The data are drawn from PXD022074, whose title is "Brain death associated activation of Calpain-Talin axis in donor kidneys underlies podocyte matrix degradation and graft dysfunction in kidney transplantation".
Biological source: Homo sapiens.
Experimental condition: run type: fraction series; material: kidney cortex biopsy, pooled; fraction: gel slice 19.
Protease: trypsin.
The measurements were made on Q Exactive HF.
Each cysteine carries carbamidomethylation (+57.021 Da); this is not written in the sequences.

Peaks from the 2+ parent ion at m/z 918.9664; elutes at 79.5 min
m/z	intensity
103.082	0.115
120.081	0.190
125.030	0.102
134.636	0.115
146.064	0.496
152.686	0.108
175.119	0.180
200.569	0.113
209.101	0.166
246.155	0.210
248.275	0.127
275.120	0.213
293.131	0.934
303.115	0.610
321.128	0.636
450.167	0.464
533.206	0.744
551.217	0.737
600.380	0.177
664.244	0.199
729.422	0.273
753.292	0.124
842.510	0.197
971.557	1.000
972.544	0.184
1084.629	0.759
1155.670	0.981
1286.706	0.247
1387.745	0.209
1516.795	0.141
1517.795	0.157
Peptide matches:
  (+26)-M(ox)FETMAIEIEQLLAR, 0.90
Mods: an acetaldehyde adduct on the N-terminus and oxidation on M1 | Calculated monoisotopic mass: 1835.9161 Da | Bonds covered: 11 of 14 | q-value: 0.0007 | Order taken from the database: M1-F2, Q11-L13
What each peak is:
- 971.557: y8
- 1155.670: y10
- 293.131: a2
- 1084.629: y9
- 533.206: b4-H2O
- 551.217: b4
- 321.128: b2
- 303.115: b2-H2O
- 146.064: a1
- 450.167: b3
- 729.422: y6
- 1286.706: y11
- 246.155: y2
- 1387.745: y12
- 664.244: b5-H2O
- 842.510: y7
- 120.081: Imm-F
- 175.119: y1
- 600.380: y5
- 1517.795: y13 M+1
- 1516.795: y13
- 753.292: b6